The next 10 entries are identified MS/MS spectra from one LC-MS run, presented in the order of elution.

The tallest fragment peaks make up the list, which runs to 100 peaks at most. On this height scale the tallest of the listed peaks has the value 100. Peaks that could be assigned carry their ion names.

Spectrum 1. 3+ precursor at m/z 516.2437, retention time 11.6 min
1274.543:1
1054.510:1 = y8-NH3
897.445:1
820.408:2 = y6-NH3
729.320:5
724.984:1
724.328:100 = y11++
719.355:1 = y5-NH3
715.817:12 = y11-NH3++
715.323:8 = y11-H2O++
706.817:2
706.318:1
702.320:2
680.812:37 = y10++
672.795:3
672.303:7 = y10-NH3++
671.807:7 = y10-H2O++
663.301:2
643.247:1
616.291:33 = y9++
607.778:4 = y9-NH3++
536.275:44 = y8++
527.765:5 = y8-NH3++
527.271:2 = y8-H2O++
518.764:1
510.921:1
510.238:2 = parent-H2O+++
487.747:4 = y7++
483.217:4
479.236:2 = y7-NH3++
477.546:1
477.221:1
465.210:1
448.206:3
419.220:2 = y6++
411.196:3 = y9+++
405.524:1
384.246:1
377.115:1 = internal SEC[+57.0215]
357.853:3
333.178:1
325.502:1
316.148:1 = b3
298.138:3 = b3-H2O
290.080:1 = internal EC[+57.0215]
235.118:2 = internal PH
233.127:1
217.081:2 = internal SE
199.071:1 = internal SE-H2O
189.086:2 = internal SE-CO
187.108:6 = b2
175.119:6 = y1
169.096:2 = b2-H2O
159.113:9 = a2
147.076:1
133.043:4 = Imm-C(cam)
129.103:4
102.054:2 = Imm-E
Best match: VSEC[+57.0215]PHTYQNRR [99%]
Calculated mass: 1545.7107 Da
Bonds covered: 7 of 11

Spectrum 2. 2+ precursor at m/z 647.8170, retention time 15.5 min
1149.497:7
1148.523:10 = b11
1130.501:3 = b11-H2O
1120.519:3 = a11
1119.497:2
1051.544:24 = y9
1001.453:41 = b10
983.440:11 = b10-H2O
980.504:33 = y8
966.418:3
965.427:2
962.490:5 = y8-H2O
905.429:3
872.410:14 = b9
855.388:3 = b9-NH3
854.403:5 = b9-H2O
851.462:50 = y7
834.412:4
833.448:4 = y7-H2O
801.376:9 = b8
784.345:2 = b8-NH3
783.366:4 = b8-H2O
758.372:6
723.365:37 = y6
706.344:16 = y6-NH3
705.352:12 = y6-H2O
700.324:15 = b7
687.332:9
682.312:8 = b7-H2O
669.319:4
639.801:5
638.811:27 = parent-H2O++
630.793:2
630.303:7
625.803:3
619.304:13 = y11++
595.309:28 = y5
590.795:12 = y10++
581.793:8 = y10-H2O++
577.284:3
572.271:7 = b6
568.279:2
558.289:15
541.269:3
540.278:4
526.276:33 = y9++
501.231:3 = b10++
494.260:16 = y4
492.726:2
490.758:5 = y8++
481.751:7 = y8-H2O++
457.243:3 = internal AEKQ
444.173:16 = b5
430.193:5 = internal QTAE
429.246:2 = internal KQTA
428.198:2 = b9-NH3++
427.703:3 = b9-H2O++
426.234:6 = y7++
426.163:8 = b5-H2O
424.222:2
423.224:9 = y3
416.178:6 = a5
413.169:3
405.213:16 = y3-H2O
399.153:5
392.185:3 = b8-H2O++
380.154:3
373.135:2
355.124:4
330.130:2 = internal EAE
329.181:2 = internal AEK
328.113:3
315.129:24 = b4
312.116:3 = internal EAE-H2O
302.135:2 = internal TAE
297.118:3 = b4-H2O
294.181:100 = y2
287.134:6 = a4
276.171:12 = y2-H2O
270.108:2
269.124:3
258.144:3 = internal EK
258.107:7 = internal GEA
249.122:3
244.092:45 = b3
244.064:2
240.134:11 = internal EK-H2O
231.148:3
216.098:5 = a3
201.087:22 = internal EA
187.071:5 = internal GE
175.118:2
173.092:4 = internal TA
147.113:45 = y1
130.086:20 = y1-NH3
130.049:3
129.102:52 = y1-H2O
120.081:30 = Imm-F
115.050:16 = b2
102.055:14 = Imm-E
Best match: GGEAEKQTAEFK [99%]
Calculated mass: 1293.6201 Da
Bonds covered: 11 of 11

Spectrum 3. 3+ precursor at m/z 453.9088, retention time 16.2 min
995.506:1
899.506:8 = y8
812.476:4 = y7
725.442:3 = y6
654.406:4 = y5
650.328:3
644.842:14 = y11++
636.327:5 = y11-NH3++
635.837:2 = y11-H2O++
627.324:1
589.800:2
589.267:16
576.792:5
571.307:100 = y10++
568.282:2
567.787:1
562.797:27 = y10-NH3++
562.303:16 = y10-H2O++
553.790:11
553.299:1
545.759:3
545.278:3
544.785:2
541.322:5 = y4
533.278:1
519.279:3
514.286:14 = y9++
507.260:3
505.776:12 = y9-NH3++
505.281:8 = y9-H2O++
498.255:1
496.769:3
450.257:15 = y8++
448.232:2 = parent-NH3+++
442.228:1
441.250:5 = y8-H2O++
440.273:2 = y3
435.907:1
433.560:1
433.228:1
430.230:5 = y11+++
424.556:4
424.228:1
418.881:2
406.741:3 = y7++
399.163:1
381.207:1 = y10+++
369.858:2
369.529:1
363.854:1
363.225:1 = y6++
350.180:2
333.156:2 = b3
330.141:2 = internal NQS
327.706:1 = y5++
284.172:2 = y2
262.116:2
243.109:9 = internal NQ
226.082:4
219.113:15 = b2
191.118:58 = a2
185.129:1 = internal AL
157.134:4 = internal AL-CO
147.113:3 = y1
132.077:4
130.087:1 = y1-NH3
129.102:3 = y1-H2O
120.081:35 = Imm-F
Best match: AFNQSSALTRHK [99%]
Calculated mass: 1358.7055 Da
Bonds covered: 11 of 11

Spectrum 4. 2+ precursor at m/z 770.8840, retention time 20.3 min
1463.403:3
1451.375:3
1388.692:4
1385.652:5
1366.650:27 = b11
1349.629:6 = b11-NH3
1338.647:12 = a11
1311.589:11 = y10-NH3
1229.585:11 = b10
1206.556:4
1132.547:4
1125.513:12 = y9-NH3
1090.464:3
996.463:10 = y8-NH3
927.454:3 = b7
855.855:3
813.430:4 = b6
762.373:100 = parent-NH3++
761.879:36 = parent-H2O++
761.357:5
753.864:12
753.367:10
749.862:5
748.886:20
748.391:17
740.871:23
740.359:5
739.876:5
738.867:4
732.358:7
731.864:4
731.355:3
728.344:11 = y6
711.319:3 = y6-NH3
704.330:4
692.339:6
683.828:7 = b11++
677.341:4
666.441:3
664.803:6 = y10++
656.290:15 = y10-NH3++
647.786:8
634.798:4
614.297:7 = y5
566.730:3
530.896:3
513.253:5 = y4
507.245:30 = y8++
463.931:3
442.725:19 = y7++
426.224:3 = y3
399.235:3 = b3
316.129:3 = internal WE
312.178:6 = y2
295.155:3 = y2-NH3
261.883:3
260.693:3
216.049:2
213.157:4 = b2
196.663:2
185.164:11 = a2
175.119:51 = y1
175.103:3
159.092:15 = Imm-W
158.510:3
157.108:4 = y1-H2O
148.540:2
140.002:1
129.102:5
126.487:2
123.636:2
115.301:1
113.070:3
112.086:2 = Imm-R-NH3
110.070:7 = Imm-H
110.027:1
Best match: VLWEERNTSNHR [99%]
Calculated mass: 1539.7542 Da
Bonds covered: 10 of 11

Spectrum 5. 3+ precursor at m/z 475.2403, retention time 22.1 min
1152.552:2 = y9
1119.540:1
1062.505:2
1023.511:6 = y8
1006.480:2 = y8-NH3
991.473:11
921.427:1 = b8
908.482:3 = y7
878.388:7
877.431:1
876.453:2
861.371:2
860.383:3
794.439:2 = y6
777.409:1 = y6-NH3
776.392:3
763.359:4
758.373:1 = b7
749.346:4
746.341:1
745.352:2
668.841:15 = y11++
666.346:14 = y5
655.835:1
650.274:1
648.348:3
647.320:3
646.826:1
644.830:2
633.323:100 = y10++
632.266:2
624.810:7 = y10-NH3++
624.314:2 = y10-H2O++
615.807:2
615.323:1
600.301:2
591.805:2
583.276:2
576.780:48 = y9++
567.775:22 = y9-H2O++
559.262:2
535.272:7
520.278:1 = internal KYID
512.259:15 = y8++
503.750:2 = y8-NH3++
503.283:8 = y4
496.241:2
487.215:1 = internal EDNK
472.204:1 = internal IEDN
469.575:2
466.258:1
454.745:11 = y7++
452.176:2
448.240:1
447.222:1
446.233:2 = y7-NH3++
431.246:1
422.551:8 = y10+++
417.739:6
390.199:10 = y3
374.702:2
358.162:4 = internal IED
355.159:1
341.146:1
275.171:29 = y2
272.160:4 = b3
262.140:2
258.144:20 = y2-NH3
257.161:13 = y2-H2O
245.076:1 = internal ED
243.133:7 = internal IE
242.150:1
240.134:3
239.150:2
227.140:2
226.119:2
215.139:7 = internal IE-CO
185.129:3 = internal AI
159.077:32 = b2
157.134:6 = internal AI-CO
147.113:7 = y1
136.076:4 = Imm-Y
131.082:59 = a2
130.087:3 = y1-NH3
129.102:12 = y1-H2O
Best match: SAIEDNKYIDQK [99%]
Calculated mass: 1422.6991 Da
Bonds covered: 11 of 11

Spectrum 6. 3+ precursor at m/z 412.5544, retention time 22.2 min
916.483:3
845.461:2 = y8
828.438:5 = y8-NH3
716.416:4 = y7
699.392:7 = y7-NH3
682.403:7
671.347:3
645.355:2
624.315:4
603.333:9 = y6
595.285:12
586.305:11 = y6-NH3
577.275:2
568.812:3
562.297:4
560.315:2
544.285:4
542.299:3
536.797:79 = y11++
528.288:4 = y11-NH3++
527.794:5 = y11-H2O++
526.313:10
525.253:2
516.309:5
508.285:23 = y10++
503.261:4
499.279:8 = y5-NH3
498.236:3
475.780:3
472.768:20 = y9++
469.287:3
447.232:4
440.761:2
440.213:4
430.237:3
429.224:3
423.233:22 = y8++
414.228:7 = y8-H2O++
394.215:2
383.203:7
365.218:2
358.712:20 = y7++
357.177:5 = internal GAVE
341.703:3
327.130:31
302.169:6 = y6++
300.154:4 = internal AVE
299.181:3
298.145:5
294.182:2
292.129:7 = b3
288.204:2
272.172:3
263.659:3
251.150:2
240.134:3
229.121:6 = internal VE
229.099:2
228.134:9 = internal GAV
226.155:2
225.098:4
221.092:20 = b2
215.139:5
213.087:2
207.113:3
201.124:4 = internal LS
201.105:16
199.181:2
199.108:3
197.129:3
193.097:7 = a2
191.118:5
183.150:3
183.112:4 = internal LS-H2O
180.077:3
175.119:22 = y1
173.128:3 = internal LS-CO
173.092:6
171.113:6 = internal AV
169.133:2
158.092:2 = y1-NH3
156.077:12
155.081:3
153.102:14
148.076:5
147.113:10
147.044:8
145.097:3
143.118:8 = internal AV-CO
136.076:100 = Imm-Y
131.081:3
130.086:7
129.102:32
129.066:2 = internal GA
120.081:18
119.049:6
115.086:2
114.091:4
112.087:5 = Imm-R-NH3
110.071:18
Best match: YGAVELSGAGRR [99%]
Calculated mass: 1234.6418 Da
Bonds covered: 7 of 11

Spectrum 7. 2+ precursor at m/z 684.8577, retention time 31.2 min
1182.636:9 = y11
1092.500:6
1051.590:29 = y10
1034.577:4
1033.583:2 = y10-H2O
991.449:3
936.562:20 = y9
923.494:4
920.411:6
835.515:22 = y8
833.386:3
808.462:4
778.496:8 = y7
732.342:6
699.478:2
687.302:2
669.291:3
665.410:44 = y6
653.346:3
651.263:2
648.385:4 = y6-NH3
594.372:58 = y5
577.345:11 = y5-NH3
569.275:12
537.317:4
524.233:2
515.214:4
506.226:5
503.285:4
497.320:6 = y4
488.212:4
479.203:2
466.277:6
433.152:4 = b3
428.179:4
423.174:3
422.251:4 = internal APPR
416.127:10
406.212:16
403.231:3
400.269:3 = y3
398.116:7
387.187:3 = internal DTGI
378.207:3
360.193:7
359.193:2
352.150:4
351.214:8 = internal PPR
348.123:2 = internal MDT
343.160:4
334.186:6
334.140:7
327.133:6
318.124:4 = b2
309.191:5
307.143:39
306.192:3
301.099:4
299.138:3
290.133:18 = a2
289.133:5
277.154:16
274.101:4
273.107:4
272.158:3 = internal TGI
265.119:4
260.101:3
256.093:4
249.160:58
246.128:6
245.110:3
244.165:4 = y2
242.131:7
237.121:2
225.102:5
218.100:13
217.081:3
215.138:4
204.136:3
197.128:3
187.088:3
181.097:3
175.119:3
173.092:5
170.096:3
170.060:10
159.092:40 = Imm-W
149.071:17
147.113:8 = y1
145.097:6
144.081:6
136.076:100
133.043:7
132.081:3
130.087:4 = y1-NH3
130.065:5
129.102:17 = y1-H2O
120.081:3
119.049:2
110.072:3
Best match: WMDTGIAPPRPK [99%]
Calculated mass: 1367.7020 Da
Bonds covered: 11 of 11

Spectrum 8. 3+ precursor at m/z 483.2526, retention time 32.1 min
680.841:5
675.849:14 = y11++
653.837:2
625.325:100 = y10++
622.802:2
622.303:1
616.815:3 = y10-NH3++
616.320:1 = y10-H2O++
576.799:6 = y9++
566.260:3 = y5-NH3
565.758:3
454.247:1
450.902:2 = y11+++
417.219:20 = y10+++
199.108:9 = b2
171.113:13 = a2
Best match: PTPWNLRAYSSR [90%]
Calculated mass: 1446.7368 Da
Bonds covered: 3 of 11

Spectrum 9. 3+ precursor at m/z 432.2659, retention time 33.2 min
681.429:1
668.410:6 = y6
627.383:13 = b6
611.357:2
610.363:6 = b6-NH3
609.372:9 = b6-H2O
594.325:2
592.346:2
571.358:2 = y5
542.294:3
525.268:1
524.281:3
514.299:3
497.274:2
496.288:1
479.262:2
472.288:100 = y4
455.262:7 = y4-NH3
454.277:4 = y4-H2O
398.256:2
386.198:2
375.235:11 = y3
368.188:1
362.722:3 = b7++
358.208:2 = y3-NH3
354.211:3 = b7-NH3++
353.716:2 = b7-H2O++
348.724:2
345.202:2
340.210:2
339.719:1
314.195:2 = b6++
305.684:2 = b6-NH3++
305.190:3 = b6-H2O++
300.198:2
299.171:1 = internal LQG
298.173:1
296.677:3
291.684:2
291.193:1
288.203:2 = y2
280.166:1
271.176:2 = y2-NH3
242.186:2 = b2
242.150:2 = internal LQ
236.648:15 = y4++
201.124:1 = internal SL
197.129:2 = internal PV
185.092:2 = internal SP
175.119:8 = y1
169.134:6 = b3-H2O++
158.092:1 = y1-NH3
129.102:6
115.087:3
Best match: LKLQGSPVPSLR [98%]
Calculated mass: 1293.7769 Da
Bonds covered: 7 of 11

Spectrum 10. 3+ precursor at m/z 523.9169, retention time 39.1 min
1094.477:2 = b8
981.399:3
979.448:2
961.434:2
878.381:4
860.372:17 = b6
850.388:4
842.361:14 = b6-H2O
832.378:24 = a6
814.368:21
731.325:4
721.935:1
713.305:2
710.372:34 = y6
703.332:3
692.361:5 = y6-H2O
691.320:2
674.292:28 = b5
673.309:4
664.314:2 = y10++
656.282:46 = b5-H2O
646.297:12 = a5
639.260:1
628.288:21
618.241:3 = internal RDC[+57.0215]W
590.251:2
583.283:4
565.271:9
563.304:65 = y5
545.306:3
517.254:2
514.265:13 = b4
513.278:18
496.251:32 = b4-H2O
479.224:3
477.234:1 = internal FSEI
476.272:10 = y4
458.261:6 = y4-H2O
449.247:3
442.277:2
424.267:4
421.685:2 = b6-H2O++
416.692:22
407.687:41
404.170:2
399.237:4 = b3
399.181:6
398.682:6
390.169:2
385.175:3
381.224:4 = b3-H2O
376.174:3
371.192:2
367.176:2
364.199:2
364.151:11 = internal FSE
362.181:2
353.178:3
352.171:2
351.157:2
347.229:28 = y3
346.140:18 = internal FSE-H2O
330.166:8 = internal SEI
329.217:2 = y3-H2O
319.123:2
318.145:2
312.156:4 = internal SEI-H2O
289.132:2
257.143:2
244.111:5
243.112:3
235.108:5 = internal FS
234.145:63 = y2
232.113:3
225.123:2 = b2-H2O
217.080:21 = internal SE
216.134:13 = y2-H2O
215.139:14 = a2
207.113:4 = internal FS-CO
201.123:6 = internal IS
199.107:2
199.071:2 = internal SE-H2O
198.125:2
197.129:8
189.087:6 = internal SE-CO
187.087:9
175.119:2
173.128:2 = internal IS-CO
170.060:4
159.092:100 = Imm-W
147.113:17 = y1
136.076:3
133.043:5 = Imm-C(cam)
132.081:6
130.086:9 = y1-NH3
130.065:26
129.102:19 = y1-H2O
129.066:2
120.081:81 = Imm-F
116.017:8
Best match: EIRDC[+57.0215]WFSEISK [99%]
Calculated mass: 1568.7293 Da
Bonds covered: 10 of 11

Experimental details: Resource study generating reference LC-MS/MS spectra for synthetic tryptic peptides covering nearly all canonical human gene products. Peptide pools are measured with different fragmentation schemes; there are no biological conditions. Sample details: run type: standard. Acquired with HCD fragmentation. The sample consists of synthetic peptides.